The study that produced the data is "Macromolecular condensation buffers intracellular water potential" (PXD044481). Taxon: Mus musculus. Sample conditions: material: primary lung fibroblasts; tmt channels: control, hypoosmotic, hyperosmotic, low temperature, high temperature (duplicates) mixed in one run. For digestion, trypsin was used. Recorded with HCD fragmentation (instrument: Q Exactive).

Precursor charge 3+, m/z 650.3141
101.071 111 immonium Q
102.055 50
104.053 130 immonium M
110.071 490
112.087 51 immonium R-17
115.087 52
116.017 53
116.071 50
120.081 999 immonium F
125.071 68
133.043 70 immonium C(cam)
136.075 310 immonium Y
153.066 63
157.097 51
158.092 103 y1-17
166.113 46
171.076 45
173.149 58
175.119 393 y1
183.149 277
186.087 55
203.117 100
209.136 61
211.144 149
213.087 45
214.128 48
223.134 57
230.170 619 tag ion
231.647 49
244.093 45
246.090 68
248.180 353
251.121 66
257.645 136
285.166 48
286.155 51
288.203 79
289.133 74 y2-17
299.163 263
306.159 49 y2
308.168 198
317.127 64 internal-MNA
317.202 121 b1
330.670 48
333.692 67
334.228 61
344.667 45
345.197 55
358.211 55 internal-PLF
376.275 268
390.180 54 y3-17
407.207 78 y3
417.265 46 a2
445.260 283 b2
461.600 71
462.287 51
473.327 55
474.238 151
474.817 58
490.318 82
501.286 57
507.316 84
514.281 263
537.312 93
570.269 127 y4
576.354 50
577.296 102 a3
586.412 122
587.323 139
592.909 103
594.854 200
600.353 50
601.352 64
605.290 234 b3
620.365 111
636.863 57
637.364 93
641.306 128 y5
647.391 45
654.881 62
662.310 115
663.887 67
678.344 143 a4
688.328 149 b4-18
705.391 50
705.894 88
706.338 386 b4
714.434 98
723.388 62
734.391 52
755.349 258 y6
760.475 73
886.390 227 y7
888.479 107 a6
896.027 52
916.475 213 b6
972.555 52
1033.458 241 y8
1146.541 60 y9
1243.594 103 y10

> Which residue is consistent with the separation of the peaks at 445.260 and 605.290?
The separation is 160.030, consistent with cysteine (C) with carbamidomethylation at residue mass 160.031.

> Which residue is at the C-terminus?
It is arginine (R).

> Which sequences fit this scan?
[+229.1629]-SQC[+57.0215]TPLFMNAYTMR (near certain, 99%)

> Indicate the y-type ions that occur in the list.
y1, y2, y3, y4, y5, y6, y7, y8, y9 and y10.

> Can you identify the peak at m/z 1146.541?
Identity of m/z 1146.541: y9 - the last 9 residues (LFMNAYTMR), charge 1+.

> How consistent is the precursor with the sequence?
Calculated m/z: 650.3142; error: -0.2 ppm.

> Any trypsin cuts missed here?
None.